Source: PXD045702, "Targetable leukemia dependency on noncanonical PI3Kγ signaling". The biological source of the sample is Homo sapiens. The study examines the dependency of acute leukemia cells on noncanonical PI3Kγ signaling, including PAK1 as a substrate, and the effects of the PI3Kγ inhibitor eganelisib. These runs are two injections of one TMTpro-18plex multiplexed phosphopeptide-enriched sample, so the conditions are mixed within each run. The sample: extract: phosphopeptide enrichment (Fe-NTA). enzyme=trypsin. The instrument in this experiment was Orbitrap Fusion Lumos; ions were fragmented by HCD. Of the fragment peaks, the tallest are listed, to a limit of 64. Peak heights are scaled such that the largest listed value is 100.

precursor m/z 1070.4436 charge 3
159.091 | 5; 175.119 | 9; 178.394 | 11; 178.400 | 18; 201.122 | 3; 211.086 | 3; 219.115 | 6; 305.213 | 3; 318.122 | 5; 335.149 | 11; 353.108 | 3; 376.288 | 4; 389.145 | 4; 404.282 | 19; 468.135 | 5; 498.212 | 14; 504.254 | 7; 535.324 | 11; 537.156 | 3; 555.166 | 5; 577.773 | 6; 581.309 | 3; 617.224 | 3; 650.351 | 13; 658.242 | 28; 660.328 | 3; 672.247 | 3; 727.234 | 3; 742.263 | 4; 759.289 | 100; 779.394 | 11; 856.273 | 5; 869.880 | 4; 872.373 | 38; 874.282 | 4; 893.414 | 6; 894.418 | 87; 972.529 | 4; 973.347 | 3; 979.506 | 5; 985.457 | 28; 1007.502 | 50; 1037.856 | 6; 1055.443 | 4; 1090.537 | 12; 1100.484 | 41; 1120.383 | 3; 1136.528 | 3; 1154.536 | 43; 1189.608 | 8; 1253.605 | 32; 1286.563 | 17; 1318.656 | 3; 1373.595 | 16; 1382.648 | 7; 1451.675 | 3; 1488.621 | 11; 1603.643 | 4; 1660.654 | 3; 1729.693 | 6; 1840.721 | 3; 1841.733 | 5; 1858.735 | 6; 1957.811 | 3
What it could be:
1) [TMTpro]-VMDEDIM[Oxidation]VES[Phospho]GDDSWDLITC[Carbamidomethyl]YC[Carbamidomethyl]R [confident]
Formula: C124[13C]7H203N30[15N]2O51PS4
Calculated mass: 3208.3071 Da
Precursor mass error: +0.6 ppm
Share of listed intensity explained: 83%
Bond coverage: 21 of 22
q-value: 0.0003
Protein match: PHD finger protein 23 (PHF23, Q9BUL5)
Order not fixed by the main ion series: S10-G11
Fragment ions:
y5	759.289
b5	894.418
b6	1007.502
b7	1154.536
y8	1100.484
y6	872.373
b8	1253.605
y4	658.242
y7	985.457
b1	404.282
y9	1286.563
y10	1373.595
y3	498.212
b3	650.351
b7-CH4SO	1090.537
b2	535.324
y11	1488.621
b4	779.394
y2	335.149
y1	175.119
b8-CH4SO	1189.608
b9	1382.648
y14-H3PO4	1729.693
y15-H3PO4	1858.735
y2-NH3	318.122
a6	979.506
imm(W)	159.091
y12	1603.643
y5-NH3	742.263
internal-DSW	389.145
a1	376.288
intact tag	305.213
b10-H3PO4	1451.675
b7-H2O	1136.528
y16-H3PO4	1957.811
b9-CH4SO	1318.656